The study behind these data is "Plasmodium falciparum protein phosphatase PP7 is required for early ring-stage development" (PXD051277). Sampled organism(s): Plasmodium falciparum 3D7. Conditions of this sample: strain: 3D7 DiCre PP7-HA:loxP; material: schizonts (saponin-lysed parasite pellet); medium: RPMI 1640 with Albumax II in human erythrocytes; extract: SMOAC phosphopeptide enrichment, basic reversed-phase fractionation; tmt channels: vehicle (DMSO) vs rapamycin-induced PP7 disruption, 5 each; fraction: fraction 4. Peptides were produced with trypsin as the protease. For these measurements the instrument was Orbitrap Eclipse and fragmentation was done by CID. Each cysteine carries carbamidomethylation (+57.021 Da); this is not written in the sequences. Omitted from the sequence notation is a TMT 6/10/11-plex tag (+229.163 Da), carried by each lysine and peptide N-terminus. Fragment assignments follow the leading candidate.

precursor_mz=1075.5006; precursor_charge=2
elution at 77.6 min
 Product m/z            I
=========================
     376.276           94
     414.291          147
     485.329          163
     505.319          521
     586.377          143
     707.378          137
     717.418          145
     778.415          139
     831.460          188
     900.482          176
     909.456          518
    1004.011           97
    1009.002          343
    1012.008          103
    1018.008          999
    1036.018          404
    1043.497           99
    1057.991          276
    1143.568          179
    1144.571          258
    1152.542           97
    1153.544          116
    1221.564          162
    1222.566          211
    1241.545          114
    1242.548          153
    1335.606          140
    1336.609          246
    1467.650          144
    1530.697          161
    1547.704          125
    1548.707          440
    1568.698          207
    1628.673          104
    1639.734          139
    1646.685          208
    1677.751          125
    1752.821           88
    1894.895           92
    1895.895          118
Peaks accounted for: 376.276 -> y(1) +K | 505.319 -> y(2) +E | 707.378 -> y(4) +SD | 778.415 -> y(5) +A | 909.456 -> y(6) +M | 1152.542 -> y(8) +QD | 414.291 -> b(2) +AL | 485.329 -> b(3) +A | 586.377 -> b(4) +T | 717.418 -> b(5) +M | 831.460 -> b(6) +N | 1241.545 -> b(9) +S[Phospho]QD | 1221.564 -> y(9)-H3PO4 | 1335.606 -> y(10)-H3PO4 | 900.482 -> b(7)-H3PO4 | 1143.568 -> b(9)-H3PO4 | 1547.704 -> b(13)-H3PO4 | 1153.544 -> y(8) M+1 | 1222.566 -> y(9)-H3PO4 M+1 | 1242.548 -> b(9) M+1
Likeliest peptide: ALATMNS[Phospho]QDMASDEK
How sure: near certain
PTMs: phosphorylation on S7; Molecular formula: C79[13C]8H147N20[15N]2O34PS2; Theoretical neutral mass: 2148.9838 Da; Error: +1.3 ppm; Cleavages seen: 11 of 14; From protein: Transcription elongation factor s-II, putative (PF3D7_0714500, Q8IBV2); Observed mass: 2148.987 Da